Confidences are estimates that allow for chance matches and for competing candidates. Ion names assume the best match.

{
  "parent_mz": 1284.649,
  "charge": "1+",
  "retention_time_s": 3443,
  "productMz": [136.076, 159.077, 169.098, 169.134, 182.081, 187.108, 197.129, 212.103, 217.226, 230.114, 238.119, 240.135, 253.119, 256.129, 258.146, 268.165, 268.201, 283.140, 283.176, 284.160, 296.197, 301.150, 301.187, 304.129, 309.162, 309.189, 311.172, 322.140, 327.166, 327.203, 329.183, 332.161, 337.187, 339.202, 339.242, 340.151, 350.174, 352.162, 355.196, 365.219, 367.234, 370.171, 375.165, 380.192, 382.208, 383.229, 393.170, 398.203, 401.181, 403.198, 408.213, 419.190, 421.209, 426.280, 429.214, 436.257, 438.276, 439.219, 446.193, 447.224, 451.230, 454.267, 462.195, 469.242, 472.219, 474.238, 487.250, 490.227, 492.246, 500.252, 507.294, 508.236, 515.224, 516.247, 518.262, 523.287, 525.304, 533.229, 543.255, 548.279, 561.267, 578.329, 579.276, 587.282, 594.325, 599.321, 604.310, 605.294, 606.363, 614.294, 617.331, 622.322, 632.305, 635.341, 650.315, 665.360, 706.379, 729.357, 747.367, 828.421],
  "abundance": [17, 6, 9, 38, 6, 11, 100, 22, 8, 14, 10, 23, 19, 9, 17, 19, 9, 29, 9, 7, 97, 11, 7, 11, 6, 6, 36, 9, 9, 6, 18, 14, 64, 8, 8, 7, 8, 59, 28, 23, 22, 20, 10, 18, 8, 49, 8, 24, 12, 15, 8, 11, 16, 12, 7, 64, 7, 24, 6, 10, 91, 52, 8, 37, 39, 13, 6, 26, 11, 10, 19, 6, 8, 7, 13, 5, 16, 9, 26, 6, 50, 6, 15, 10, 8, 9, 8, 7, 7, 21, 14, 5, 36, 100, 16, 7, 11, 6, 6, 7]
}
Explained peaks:
182.081: y1 +Y
253.119: y2 +A
340.151: y3 +S
439.219: y4 +V
635.341: y6 +PV
706.379: y7 +A
230.114: b3 +AAS
329.183: b4 +V
492.246: b5 +Y
579.276: b6 +S
650.315: b7 +A
747.367: b8 +P
322.140: y3-H2O
421.209: y4-H2O
617.331: y6-H2O
561.267: b6-H2O
632.305: b7-H2O
729.357: b8-H2O
828.421: b9-H2O
301.187: a4
622.322: a7
136.076: Y immonium
Candidate sequences:
1. AASVYSAPVVSAY - near certain
Molecular formula: C59H89N13O19
Monoisotopic mass: 1283.6398 Da
Bonds covered: 10 of 12
From protein: Uncharacterized protein (HERILL_LOCUS4050, A0A7R8UHV2)
Position in protein: 33-45
Organism: Hermetia illucens
Precursor neutral mass: 1283.642 Da
Stretches of unproven order: A1-S3

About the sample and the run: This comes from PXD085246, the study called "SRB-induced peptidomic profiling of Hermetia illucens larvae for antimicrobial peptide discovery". Material from Hermetia illucens was analysed. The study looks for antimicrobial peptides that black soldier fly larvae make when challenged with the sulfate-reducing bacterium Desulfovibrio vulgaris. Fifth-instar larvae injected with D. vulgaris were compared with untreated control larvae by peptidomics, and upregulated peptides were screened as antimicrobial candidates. Conditions of this sample: material: whole larvae; time: fifth-instar larvae, 24 h after challenge; treatment: untreated control; extract: 8 M urea lysate, ultrafiltration filtrate (peptides). No protease was used to prepare these peptides. MS2 spectra: HCD, acquired on Q Exactive HF-X.